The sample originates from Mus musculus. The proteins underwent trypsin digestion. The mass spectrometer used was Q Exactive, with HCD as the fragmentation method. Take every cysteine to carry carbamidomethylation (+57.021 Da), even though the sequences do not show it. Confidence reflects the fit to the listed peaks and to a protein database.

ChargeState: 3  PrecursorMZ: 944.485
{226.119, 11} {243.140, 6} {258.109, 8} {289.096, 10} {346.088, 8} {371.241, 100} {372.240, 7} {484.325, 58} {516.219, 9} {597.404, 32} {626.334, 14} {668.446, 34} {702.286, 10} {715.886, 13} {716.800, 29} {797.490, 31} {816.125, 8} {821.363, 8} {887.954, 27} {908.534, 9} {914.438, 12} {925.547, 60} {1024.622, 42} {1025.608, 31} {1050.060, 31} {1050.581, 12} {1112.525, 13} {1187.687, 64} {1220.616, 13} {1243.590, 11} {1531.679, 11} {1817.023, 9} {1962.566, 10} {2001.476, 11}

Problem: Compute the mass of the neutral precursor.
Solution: In daltons, 2830.433, from (m/z − 1.00728) × 3.

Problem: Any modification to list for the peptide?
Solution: No, nothing to report.

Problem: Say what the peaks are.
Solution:
| m/z | ion |
|---|---|
| 226.119 | int(PQ) |
| 258.109 | int(QE) |
| 289.096 | int(CQ) |
| 371.241 | y(3) |
| 484.325 | y(4) |
| 597.404 | y(5) |
| 626.334 | b(6) |
| 668.446 | y(6) |
| 797.490 | y(7) |
| 908.534 | y(8)-NH3 |
| 914.438 | b(9) |
| 925.547 | y(8) |
| 1024.622 | y(9) |
| 1112.525 | b(11) |
| 1187.687 | y(10) |
| 1243.590 | b(12) |
| 1531.679 | b(14) |

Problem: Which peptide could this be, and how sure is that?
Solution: VLPQGMSNSPTMCQLYVQEALLPVR
Confidence in the match: 99%

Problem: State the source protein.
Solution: Putative gag-pol protein (gag-pol, A0A346I7J8), residues 327 to 351; it is shared, with other genes numbering 2.

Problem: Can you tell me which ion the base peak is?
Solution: That peak, m/z 371.241, is y(3): the last 3 residues (PVR), charge 1+.

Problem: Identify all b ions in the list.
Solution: b6, b9, b11, b12 and b14.

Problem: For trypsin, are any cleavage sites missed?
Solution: No missed sites.